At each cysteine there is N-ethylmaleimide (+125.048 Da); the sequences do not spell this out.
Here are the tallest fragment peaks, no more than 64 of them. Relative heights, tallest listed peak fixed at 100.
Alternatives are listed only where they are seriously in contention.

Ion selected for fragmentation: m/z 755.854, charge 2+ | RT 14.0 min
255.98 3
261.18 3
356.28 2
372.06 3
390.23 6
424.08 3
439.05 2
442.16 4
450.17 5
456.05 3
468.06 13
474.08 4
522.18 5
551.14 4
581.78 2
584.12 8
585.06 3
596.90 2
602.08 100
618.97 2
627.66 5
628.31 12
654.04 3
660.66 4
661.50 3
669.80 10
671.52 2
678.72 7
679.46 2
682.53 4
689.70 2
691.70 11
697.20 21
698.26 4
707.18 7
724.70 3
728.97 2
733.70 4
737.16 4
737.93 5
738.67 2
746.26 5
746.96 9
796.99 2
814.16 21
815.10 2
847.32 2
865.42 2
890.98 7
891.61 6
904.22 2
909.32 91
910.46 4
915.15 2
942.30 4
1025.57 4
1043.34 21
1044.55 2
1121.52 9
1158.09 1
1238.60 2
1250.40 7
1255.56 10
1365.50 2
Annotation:
602.08  y(5)
909.32  b(9)
814.16  y(7)
697.20  b(7)
1043.34  y(9)
468.06  b(5)
628.31  y(11)(2+)
1255.56  y(11)
669.80  y(12)-H2O(2+)
1121.52  b(11)
746.96  parent-H2O(2+)
584.12  y(5)-H2O
1250.40  b(12)
707.18  y(13)(2+)
678.72  y(12)(2+)
522.18  y(9)(2+)
450.17  b(5)-H2O
551.14  b(6)-H2O
910.46  b(9) iso1
698.26  b(7) iso1
942.30  y(8)
372.06  y(3)-H2O
255.98  b(3)
815.10  y(7) iso1
Top hit: PGTPDTKPDPDENK
Chance of being right: 99%
Also possible: nothing close
Mods: none
Calculated monoisotopic mass: 1509.6947 Da
Precursor neutral mass: 1509.693 Da
Specificity: one end was not made by the enzyme

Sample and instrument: Enzymatic digestion was performed using trypsin. Recorded with CID fragmentation (instrument: Orbitrap Fusion Lumos). The fragment scans are low resolution (about ±0.5 m/z).